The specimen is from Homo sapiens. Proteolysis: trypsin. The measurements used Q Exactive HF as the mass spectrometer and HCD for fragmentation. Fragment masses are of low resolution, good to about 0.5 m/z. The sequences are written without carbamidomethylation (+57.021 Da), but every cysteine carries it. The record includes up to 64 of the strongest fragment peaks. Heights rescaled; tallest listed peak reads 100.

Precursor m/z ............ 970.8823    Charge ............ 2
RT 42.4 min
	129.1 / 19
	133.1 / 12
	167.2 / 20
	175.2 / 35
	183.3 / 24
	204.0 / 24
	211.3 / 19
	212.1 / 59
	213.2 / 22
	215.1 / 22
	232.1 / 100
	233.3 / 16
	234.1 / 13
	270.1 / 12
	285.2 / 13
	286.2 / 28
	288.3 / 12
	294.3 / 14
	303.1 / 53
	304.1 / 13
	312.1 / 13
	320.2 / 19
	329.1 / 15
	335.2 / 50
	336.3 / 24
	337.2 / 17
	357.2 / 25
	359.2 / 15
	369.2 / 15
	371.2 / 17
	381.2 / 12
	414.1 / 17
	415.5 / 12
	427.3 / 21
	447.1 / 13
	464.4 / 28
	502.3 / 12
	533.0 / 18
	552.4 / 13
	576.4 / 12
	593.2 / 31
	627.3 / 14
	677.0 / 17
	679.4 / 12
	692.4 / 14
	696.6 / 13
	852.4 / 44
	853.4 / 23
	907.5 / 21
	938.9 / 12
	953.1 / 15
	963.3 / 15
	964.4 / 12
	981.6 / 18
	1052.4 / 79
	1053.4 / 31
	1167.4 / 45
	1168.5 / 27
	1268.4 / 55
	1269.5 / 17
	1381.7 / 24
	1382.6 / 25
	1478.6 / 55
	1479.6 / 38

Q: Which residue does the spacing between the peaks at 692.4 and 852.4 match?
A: The observed gap, 160.0, agrees with the residue mass of cysteine (C) with carbamidomethylation, 160.0.

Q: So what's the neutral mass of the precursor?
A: 1939.750 Da. Working: subtract the proton mass 1.00728 from the m/z, then multiply by 2.

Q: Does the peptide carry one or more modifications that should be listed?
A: No modifications to list.

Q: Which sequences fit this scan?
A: ACACPLTDAECVECER
Confidence: 99%

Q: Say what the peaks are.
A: y1 175.2; y4 593.2; y5 692.4; y6 852.4; y8 1052.4; y9 1167.4; y10 1268.4; y11 1381.7; y12 1478.6; b2 232.1; b3 303.1; y2-H2O 286.2; y3-NH3 447.1; y7-H2O 963.3; b2-NH3 215.1; b3-H2O 285.2; a2 204.0; y6 isotope 853.4; y8 isotope 1053.4; y9 isotope 1168.5; y10 isotope 1269.5; y11 isotope 1382.6; y12 isotope 1479.6

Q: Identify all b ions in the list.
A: b2 and b3.

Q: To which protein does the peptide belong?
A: Zinc finger protein 330 (ZNF330, Q9Y3S2), residues 119 to 134.